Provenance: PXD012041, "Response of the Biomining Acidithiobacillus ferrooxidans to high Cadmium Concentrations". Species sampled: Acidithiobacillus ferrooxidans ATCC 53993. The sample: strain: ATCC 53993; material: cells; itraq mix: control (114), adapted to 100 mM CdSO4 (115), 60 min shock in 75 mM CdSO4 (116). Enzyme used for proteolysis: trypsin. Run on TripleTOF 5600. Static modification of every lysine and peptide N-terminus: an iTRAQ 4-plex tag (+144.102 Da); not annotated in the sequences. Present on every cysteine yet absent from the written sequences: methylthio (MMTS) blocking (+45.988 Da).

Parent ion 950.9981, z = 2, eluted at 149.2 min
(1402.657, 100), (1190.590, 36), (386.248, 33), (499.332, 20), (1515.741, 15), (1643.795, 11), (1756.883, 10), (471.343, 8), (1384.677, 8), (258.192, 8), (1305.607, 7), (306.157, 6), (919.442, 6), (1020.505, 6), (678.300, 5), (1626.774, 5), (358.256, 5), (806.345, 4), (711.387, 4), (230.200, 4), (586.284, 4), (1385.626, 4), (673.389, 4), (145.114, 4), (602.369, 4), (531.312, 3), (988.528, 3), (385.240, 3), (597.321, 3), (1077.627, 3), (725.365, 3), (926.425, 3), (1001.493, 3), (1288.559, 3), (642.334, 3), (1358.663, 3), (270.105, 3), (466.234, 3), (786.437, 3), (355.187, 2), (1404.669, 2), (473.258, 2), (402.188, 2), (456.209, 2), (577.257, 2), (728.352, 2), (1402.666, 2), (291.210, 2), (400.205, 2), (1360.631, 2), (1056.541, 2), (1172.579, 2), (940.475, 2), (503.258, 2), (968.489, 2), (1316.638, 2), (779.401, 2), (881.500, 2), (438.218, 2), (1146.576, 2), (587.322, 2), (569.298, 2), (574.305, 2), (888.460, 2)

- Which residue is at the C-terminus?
  Arginine, symbol R.

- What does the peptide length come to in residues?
  Residue count: 15.

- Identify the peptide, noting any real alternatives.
  LQIPDGLTLQGWEMR
P(correct): 99%

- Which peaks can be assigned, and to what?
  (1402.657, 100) unknown, (1190.590, 36) y10, (386.248, 33) b2, (499.332, 20) b3, (1515.741, 15) y13, (1643.795, 11) y14, (1756.883, 10) unknown, (471.343, 8) a3, (1384.677, 8) y12-18, (258.192, 8) b1, (1305.607, 7) y11, (306.157, 6) y2, (919.442, 6) y7, (1020.505, 6) y8, (678.300, 5) y5, (1626.774, 5) y14-17, (358.256, 5) a2, (806.345, 4) y6, (711.387, 4) unknown, (230.200, 4) a1, (586.284, 4) unknown, (1385.626, 4) y12-17, (673.389, 4) unknown, (145.114, 4) unknown, (602.369, 4) unknown, (531.312, 3) unknown, (988.528, 3) unknown, (385.240, 3) internal GLTL, (597.321, 3) internal PDGLTL, (1077.627, 3) b9-18, (725.365, 3) unknown, (926.425, 3) unknown, (1001.493, 3) unknown, (1288.559, 3) unknown, (642.334, 3) unknown, (1358.663, 3) unknown, (270.105, 3) internal PDG, (466.234, 3) unknown, (786.437, 3) unknown, (355.187, 2) unknown, (1404.669, 2) unknown, (473.258, 2) unknown, (402.188, 2) unknown, (456.209, 2) unknown, (577.257, 2) unknown, (728.352, 2) unknown, (1402.666, 2) y12, (291.210, 2) unknown, (400.205, 2) unknown, (1360.631, 2) unknown, (1056.541, 2) unknown, (1172.579, 2) y10-18, (940.475, 2) unknown, (503.258, 2) unknown, (968.489, 2) unknown, (1316.638, 2) unknown, (779.401, 2) unknown, (881.500, 2) b7, (438.218, 2) unknown, (1146.576, 2) unknown, (587.322, 2) unknown, (569.298, 2) unknown, (574.305, 2) unknown, (888.460, 2) unknown

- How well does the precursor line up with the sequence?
  Error -9.6 ppm vs. calculated m/z 951.0072.

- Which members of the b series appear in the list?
  b1, b2, b3 and b7.